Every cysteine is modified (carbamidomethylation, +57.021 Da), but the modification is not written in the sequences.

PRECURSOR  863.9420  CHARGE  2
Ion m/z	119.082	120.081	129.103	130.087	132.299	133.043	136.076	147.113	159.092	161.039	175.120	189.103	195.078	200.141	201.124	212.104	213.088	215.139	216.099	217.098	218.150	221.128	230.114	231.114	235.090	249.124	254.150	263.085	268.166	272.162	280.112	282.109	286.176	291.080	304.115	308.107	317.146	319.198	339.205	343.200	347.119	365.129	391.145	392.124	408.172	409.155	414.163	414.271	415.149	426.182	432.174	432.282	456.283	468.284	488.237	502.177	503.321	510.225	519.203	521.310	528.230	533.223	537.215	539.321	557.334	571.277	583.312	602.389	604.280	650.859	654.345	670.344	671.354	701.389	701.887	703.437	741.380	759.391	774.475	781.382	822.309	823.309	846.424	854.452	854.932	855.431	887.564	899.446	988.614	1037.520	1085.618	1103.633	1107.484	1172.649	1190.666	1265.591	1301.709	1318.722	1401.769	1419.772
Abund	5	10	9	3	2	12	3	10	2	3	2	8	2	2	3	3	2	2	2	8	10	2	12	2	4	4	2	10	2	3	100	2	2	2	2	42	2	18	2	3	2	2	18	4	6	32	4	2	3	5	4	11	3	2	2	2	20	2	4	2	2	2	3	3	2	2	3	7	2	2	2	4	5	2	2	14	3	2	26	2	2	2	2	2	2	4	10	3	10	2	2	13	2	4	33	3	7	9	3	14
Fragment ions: 120.081: imm. F; 129.103: y1-H2O; 130.087: y1-NH3; 133.043: a1; 147.113: y1; 200.141: y2-H2O; 201.124: y2-NH3; 212.104: internal TQ-H2O; 215.139: internal TI; 216.099: internal QS; 218.150: y2; 221.128: internal FT-CO; 230.114: internal TQ; 231.114: internal FT-H2O; 249.124: internal FT; 254.150: internal ATV-H2O; 268.166: internal TIA-H2O; 272.162: internal ATV; 280.112: a2; 286.176: internal TIA; 304.115: internal SDT; 308.107: b2; 317.146: internal TQS; 319.198: y3; 343.200: internal ATVA; 391.145: b3-H2O; 409.155: b3; 414.271: y4-H2O; 432.174: internal TQSD; 432.282: y4; 503.321: y5; 519.203: b4-H2O; 537.215: b4; 602.389: y6; 650.859: y13-H2O++; 701.389: y14-H2O++; 701.887: y14-H2O++ iso1; 703.437: y7; 774.475: y8; 822.309: b7-H2O; 823.309: b7-H2O iso1; 854.932: p-H2O++; 855.431: p-NH3++; 887.564: y9; 988.614: y10; 1085.618: y11-H2O; 1103.633: y11; 1107.484: b10-H2O; 1172.649: y12-H2O; 1190.666: y12; 1301.709: y13-NH3; 1318.722: y13; 1401.769: y14-H2O; 1419.772: y14
Assignment: CFTQSDTIATVALTAK (99%)
Modifications: only the fixed ones; Molecular formula: C74H123N19O26S; Error: +5.0 ppm; Matched intensity: 79%; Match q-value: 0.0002; Order taken from the database: C1-F2

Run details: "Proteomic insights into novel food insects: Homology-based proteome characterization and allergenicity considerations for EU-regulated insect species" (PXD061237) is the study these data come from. Experimental condition: material: dried whole insect powder. Digestion protease: trypsin. Acquisition instrument: Q Exactive HF.